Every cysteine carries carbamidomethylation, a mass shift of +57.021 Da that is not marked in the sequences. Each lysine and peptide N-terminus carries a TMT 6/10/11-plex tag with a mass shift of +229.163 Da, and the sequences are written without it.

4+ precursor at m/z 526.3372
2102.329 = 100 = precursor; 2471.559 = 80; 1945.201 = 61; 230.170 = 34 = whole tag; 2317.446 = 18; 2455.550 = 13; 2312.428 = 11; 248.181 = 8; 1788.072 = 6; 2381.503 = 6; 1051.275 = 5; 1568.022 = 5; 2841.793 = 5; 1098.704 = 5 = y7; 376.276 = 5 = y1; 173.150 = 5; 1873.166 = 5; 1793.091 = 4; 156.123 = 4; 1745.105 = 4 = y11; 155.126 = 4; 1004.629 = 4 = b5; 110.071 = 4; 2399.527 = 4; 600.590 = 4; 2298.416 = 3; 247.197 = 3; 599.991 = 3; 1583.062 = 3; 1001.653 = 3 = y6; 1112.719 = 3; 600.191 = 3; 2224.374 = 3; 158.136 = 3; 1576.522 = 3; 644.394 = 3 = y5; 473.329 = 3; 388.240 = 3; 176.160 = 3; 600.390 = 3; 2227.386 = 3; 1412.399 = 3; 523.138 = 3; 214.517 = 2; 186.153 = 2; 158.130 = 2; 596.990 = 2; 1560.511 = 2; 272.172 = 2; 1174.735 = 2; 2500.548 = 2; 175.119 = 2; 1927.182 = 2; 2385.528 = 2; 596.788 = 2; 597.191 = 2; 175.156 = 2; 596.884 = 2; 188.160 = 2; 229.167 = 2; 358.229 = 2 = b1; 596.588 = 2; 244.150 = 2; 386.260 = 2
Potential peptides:
1. QAFAKPKGPGGK: 90%
Mods: only the fixed ones; Chemical formula: C86[13C]16H168N20[15N]4O22; Monoisotopic mass: 2101.3183 Da; Precursor error: +0.7 ppm; Matched intensity: 32%; Source protein: Twinfilin-2 (TWF2, Q6IBS0); Protein positions: 321-332; Taxon: Homo sapiens; Observed mass: 2101.320 Da; Order not fixed by the main ion series: A2-K5, G8-G11

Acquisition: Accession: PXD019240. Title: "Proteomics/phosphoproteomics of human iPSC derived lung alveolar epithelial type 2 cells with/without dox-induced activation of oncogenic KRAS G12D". Origin (species): Homo sapiens. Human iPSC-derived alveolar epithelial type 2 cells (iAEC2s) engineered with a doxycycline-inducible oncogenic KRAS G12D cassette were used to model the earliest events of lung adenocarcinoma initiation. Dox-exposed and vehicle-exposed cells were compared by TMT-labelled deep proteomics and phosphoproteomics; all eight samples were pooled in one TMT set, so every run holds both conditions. Proteins were subjected to digestion with trypsin. Instrument for these spectra: Q Exactive HF-X. Peaks come from MaxQuant's processed lists, in which most multiply charged fragments are given as 1+.